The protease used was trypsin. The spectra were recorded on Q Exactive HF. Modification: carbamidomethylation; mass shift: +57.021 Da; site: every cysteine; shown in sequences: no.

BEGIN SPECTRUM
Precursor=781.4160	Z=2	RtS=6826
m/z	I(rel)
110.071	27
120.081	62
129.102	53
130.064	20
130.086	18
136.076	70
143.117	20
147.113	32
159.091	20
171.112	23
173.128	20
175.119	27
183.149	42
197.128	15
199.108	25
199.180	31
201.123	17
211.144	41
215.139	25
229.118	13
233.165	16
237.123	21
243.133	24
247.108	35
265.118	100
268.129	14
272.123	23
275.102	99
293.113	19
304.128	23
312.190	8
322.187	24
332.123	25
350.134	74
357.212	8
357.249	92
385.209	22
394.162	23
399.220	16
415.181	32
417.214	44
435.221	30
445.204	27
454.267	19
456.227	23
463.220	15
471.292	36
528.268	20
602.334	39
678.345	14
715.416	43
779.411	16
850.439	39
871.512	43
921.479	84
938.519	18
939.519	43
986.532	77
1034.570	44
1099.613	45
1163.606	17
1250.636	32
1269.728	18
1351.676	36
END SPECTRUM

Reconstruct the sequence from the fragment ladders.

The precursor sits at m/z 781.4160 with charge 2+, so the neutral mass is 1560.817 Da.

The y series goes from the C-terminus, and its starting value is water plus a proton (19.018):
y1 175.119: +156.101 = R
y2 322.187: +147.068 = F
y(n) 678.345: +356.158 = an unresolved gap
y(n) 779.411: +101.066 = T
y(n) 850.439: +71.028 = A
y(n) 921.479: +71.040 = A
y(n) 1034.570: +113.091 = L/I
y(n) 1163.606: +129.036 = E
y(n) 1250.636: +87.030 = S
y(n) 1351.676: +101.040 = T
What remains between the final y ion and the whole peptide (MH+)? 210.15 = maybe L/I + P; order not shown

b series, read from the N-terminus, starting from a proton (1.007):
b2 211.144: +210.137 = maybe L/I + P; order not shown
b3 312.190: +101.046 = T
b4 399.220: +87.030 = S
b5 528.268: +129.048 = E

Combined: <gap 210.137>TSELAAT<gap 356.158>FR. These steps give only the mass of each gap. Read L as L or I.

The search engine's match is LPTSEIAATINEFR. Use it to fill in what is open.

- LP: calculated 210.137, observed 210.137
- INE: calculated 356.170, observed 356.158
Whole peptide: calculated 1560.815 Da, measured 1560.817.

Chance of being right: 99%
Annotation: imm. F (120.08), y1 (175.12), a2 (183.15), b2 (211.14), b3 (312.19), y2 (322.19), int(IAAT) (357.21), int(EIAA) (385.21), b4 (399.22), int(PTSE) (415.18), y7-NH3++ (417.21), b5 (528.27), y5 (678.35), y6 (779.41), y7 (850.44), y8 (921.48), y9 (1034.57), y10 (1163.61), y11 (1250.64), y12 (1351.68)
Probably co-isolated: EYGLIDGVIMNPLK/2 at m/z 781.42, with y1 (147.11), b2 (293.11), b3 (350.13), y3 (357.25), b4 (463.22), y4 (471.29), y5 (602.33), y6 (715.42), y8 (871.51), y9 (986.53), y10 (1099.61), y12 (1269.73)